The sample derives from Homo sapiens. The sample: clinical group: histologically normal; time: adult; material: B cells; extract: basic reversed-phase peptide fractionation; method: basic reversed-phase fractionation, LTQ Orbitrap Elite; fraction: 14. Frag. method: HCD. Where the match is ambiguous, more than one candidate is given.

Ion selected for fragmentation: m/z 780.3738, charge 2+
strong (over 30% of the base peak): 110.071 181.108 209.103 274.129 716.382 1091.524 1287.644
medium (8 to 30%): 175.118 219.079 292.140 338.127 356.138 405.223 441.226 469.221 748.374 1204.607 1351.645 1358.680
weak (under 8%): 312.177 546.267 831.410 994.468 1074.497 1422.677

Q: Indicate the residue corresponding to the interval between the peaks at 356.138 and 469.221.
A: Measured gap 113.083 versus residue mass 113.084: a match to leucine or isoleucine (L/I).

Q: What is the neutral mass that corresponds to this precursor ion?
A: 1558.733 Da. Working: subtract the proton mass 1.00728 from the m/z, then multiply by 2.

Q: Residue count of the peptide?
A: It has 12 residues.

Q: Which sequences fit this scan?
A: HAM[Oxidation]LPYDQYLHR, 99%

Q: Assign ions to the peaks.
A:
Imm-H	110.071
y1	175.118
a2	181.108
b2	209.103
internal-AM[Oxidation]	219.079
b3-CH4SO	292.140
y2	312.177
b3-H2O	338.127
b3	356.138
b4-CH4SO	405.223
a4	441.226
b4	469.221
y8^2+	546.267
y5	716.382
precursor-CH4SO^2+	748.374
y6	831.410
y7	994.468
y8-NH3	1074.497
y8	1091.524
y9	1204.607
y10-CH4SO	1287.644
y10	1351.645
y11-CH4SO	1358.680
y11	1422.677

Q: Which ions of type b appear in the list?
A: b2, b3 and b4.

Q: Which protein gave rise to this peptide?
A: Glucose-6-phosphate isomerase (GPI, P06744), residues 336 to 347.